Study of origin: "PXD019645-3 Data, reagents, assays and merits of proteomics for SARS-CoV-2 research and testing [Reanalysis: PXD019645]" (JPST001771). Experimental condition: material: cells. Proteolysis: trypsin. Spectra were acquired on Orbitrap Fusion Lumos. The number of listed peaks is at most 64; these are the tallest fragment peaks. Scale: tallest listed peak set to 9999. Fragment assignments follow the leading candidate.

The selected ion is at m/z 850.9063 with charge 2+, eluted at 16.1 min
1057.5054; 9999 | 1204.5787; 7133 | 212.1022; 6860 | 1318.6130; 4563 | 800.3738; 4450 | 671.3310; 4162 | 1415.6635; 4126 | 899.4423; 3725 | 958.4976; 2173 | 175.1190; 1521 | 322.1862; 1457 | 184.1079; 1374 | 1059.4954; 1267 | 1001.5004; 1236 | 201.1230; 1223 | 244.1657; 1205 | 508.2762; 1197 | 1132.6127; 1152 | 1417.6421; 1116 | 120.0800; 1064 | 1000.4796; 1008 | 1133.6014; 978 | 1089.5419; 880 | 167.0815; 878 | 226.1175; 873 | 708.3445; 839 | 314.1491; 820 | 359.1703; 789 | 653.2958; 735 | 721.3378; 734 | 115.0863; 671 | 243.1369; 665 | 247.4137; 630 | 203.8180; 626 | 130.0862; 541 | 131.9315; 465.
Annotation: 175.1190 = y1; 322.1862 = y2; 508.2762 = y3; 671.3310 = y4; 800.3738 = y5; 899.4423 = y6; 1000.4796 = y7; 1057.5054 = y8; 1204.5787 = y9; 1318.6130 = y10; 1415.6635 = y11; 708.3445 = y11^2; 184.1079 = PN-CO internal; 201.1230 = TV internal; 212.1022 = PN internal; 359.1703 = PNF internal; 120.0800 = imm F
Ranking:
1. GDIPNFGTVEYWFR 0.99
Modified residues: none | Theoretical neutral mass: 1699.7995 Da | Matched intensity: 76% | Precursor neutral mass: 1699.798 Da | Residues the ladder does not order: G1-I3